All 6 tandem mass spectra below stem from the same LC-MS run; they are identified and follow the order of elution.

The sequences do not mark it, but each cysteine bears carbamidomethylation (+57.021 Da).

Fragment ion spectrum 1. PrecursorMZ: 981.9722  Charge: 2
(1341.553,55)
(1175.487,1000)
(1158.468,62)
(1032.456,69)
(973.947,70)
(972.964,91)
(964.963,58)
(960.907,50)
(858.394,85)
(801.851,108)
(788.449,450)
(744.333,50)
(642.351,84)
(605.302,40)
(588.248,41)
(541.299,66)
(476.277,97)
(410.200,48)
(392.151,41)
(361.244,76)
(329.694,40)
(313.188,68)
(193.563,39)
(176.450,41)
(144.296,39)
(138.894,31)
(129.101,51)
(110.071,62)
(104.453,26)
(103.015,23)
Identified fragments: 361.24: y3 +LTK, 476.28: y4 +D, 788.45: y7 +PSK, 1175.49: b9, 588.25: b9(2+), 744.33: b12(2+) +PSK, 801.85: b13(2+) +D, 858.39: b14(2+) +L, 129.10: y1-18, 1158.47: b9-17, 1341.55: b11-18, 972.96: precursor-18(2+), 313.19: int(PSK), 541.30: int(PSKDL), 642.35: int(PSKDLT), 110.07: H immonium
Sequence: HNDRYPNYDPSKDLTK (90%)
Bonds covered: 4 of 15; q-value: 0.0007; Observed mass: 1961.930 Da; Order not fixed by the main ion series: H1-D9, P10-K12, T15-K16

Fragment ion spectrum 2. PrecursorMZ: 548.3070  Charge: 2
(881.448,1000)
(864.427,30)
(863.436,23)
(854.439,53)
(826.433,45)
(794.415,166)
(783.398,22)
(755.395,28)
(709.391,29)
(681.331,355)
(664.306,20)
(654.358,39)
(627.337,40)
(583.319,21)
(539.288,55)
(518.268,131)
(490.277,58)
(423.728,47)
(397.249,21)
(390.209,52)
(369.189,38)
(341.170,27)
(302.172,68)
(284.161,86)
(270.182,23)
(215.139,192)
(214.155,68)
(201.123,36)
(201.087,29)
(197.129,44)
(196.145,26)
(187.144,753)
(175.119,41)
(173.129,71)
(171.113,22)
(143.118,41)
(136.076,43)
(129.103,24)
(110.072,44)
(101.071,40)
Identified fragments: 175.12: y1 +R, 490.28: y4 +PAF, 627.34: y5 +H, 755.40: y6 +Q, 826.43: y7 +A, 171.11: b2 +GL, 270.18: b3 +V, 143.12: a2, 101.07: Q immonium, 110.07: H immonium
Sequence: GLVAQHPAFR (90%)
Bonds covered: 6 of 9; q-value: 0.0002; Observed mass: 1094.599 Da; Order not fixed by the main ion series: G1-L2, P7-F9
Likely interfering peptide: TLSLYQNTR/2 at m/z 548.29, with 215.14: b2, 302.17: b3, 390.21: y3, 518.27: y4, 681.33: y5, 794.42: y6, 881.45: y7

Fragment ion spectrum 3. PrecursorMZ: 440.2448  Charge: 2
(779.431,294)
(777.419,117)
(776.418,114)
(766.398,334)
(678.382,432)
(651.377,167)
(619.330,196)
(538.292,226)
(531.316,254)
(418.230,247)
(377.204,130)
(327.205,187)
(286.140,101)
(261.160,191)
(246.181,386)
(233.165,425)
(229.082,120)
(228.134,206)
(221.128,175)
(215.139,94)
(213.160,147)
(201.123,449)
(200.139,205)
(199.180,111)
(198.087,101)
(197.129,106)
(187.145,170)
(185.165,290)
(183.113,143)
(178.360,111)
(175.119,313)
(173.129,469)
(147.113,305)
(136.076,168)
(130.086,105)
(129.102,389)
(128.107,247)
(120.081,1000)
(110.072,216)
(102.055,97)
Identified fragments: 147.11: y1 +K, 377.20: y3 +TE, 619.33: y5 +EL, 766.40: y6 +F, 261.16: b2 +LF, 129.10: y1-18, 130.09: y1-17, 233.17: a2, 102.06: E immonium, 120.08: F immonium
Sequence: LFELTEK (95%)
Bonds covered: 4 of 6; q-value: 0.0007; Observed mass: 878.475 Da; Order not fixed by the main ion series: E3-L4, T5-E6

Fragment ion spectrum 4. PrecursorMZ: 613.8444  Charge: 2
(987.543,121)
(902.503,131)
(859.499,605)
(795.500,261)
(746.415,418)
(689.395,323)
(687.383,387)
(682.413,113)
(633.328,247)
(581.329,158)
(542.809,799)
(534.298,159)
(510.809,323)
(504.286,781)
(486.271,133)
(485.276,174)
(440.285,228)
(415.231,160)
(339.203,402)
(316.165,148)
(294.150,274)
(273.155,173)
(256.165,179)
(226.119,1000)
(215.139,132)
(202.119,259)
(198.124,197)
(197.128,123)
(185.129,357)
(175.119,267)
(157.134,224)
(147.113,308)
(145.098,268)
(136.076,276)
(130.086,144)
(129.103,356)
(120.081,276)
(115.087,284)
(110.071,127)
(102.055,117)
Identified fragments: 147.11: y1 +K, 294.15: y2 +M(+15.99), 504.29: y4 +PI, 633.33: y5 +E, 746.42: y6 +L, 859.50: y7 +L, 542.81: y9(2+) +PQ, 129.10: y1-18, 130.09: y1-17, 440.29: y4-64, 682.41: y6-64, 795.50: y7-64, 485.28: y8-18(2+), 510.81: y9-64(2+), 534.30: y9-17(2+), 115.09: a2, 339.20: int(PQL), 581.33: int(PQLLE), 102.06: E immonium
Sequence: AAPQLLEPIM(+15.99)K (99%)
Bonds covered: 7 of 10; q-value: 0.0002; Observed mass: 1225.674 Da; Order not fixed by the main ion series: P3-Q4, P8-I9

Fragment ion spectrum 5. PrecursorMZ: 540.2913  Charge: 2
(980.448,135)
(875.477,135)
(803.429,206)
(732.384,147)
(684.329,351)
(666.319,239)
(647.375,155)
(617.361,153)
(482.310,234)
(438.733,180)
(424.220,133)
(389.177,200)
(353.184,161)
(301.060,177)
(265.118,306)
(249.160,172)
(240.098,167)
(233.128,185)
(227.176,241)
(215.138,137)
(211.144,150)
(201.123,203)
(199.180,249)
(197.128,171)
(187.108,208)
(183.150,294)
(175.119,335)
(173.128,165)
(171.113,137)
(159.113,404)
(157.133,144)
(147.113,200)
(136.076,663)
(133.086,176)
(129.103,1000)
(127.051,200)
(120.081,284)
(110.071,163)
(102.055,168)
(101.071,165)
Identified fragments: 175.12: y1 +R, 617.36: y5, 732.38: y6 +D, 803.43: y7 +A, 249.16: a2, 102.06: E immonium, 136.08: Y immonium
Sequence: LYADVLTER (98%)
Bonds covered: 4 of 8; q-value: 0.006; Observed mass: 1078.568 Da; Order not fixed by the main ion series: L1-Y2, V5-E8

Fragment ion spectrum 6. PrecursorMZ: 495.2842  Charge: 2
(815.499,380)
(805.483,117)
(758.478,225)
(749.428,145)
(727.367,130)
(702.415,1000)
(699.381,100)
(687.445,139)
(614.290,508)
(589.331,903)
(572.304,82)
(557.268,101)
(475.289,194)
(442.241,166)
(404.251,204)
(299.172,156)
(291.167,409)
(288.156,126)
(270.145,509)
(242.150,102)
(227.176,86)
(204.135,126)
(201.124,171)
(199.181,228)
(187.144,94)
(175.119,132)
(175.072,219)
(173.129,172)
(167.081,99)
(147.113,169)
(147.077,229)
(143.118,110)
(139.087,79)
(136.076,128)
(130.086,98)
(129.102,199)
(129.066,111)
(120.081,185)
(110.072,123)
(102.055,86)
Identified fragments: 147.11: y1 +K, 204.14: y2 +G, 291.17: y3 +S, 404.25: y4 +L, 475.29: y5 +A, 589.33: y6 +N, 702.42: y7 +L, 815.50: y8 +L, 175.07: b2 +SS, 288.16: b3 +L, 129.10: y1-18, 130.09: y1-17, 572.30: y6-17, 270.15: b3-18, 147.08: a2, 173.13: int(SL-28), 199.18: int(LL-28), 201.12: int(SL), 227.18: int(LL), 299.17: int(LNA)
Sequence: SSLLNALSGK (99%)
Bonds covered: 8 of 9; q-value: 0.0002; Observed mass: 988.554 Da; Order not fixed by the main ion series: none

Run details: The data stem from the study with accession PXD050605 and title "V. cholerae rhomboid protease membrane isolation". This sample is of Vibrio cholerae O1 biovar El Tor str. N16961 origin. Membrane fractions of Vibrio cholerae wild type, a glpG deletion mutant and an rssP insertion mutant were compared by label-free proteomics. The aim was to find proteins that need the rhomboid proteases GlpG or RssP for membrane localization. Cells lysed by French Press, membranes pelleted by ultracentrifugation, SDS-PAGE gel cut into 10 bands, in-gel trypsin digestion, nanoLC-MS/MS on Orbitrap Fusion Lumos, data-dependent acquisition. Proteins were cut into peptides with trypsin. Which instrument? Orbitrap Fusion Lumos.